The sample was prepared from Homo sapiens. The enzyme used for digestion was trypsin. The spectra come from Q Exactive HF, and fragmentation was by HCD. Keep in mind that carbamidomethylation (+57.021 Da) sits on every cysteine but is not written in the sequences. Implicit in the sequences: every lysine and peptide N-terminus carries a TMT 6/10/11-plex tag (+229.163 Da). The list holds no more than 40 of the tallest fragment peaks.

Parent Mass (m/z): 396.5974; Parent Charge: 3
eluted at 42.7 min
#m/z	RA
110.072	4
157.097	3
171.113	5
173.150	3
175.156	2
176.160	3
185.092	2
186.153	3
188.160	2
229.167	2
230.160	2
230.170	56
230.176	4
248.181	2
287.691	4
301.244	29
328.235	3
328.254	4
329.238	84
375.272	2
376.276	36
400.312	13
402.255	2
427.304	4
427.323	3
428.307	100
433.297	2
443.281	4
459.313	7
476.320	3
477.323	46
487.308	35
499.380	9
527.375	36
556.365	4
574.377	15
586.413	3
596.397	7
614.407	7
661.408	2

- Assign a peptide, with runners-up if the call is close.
  VVVSPTK
How sure: very high, 99%

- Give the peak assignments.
  157.097: internal SP-CO
185.092: internal SP
230.160: y2-H2O^2
230.170: intact tag
287.691: y3^2
301.244: a1
329.238: b1
376.276: y1
400.312: a2
428.307: b2
459.313: y2-H2O
477.323: y2
499.380: a3
527.375: b3
556.365: y3-H2O
574.377: y3
586.413: a4
596.397: b4-H2O
614.407: b4
661.408: y4